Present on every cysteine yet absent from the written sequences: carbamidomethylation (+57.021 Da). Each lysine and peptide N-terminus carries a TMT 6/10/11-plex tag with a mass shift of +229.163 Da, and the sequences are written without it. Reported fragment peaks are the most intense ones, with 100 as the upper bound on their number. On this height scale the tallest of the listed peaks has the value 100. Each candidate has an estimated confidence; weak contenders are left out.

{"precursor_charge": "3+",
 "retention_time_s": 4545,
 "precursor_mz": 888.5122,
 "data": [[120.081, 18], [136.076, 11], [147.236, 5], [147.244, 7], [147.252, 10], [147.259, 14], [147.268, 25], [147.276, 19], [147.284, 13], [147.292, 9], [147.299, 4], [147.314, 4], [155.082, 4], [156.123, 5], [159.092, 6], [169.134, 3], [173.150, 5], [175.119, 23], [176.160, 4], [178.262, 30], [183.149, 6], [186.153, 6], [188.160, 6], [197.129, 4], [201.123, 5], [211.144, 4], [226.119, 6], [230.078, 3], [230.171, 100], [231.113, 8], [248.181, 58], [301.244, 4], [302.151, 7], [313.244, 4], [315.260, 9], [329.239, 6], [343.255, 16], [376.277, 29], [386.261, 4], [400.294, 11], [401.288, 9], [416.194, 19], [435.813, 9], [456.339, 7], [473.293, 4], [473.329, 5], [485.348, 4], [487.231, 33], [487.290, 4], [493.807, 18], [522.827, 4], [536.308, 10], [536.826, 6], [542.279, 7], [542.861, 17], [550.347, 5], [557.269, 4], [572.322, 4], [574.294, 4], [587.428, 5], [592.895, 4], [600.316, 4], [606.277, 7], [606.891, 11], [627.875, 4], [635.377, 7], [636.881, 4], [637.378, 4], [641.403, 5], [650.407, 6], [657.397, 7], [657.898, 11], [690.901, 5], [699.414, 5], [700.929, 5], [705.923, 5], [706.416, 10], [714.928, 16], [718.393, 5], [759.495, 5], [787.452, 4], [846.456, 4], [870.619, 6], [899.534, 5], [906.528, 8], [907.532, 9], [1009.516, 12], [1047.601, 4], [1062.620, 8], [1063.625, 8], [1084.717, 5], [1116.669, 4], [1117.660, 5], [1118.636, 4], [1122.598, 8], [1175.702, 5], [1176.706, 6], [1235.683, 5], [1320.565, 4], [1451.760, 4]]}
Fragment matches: 136.076 (immonium Y) | 175.119 (y1) | 230.171 (cleaved tag) | 400.294 (b3 2+) | 401.288 (y3) | 435.813 (b4 2+) | 485.348 (b5 2+) | 542.861 (b6 2+) | 587.428 (b1) | 606.891 (b7 2+) | 641.403 (b8-H2O 2+) | 650.407 (b8 2+) | 705.923 (b9-H2O 2+) | 706.416 (b9-NH3 2+) | 714.928 (b9 2+) | 718.393 (y6) | 846.456 (y7) | 870.619 (b4) | 1009.516 (y8) | 1084.717 (b6) | 1122.598 (y9) | 1235.683 (y10) | 1451.760 (y12)
Suggested sequence: KVIAVDQSEILYQAMDIIR (confident)
Mods: only the fixed ones
Elemental formula: C114[13C]8H205N27[15N]2O34S
Precursor error: +0.5 ppm
Intensity explained: 31%
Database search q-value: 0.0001
Measured neutral mass: 2662.515 Da
Residues the ladder does not order: V2-I3, A14-D16

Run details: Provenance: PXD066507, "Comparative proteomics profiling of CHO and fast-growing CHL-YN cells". The sample originates from Cricetulus griseus. Sample conditions: tmt channels: CHO-K1-IgG cells, CHL-YN-IgG cells, lung tissue (triplicates); fraction: 24. Digestion enzyme: trypsin. Acquired on Orbitrap Fusion Lumos with HCD.